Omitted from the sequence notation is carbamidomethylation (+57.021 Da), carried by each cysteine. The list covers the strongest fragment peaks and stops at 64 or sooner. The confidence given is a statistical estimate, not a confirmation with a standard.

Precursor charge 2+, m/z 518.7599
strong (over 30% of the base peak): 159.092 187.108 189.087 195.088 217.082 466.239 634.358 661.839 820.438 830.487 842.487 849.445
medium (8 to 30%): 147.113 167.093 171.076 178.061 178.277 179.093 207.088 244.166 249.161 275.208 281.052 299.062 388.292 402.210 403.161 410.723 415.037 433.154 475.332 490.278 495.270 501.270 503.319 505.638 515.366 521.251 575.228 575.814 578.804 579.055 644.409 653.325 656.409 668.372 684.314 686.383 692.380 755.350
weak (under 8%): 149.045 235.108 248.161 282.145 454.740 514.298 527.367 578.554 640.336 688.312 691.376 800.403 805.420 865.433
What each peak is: y(1) at 147.113; y(2) at 275.208; y(3) at 388.292; y(4) at 503.319; y(5) at 634.358; y(6) at 820.438; y(6)++ at 410.723; b(2) at 217.082; b(3) at 403.161; y(6)-NH3++ at 402.210; y(7)-H2O++ at 466.239; a(2) at 189.087; int. WMD at 433.154; imm. W at 159.092
Peptide matches: {"SEWMDLKK": "99%"}
Elemental formula: C46H73N11O14S
Share of listed intensity explained: 33%
Backbone bonds with an ion: 6 of 7
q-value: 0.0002
Protein match: La-related protein 7 (LARP7, Q4G0J3)
Location: 382-389
Order not fixed by the main ion series: S1-E2

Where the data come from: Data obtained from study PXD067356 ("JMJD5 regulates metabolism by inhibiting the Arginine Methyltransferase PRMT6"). The study's record names Homo sapiens and Mus musculus. Experimental condition: genotype: JMJD5 catalytically dead mutant. Enzymatic digestion was performed using trypsin. Spectra were acquired by HCD fragmentation; the instrument was Orbitrap Fusion Lumos.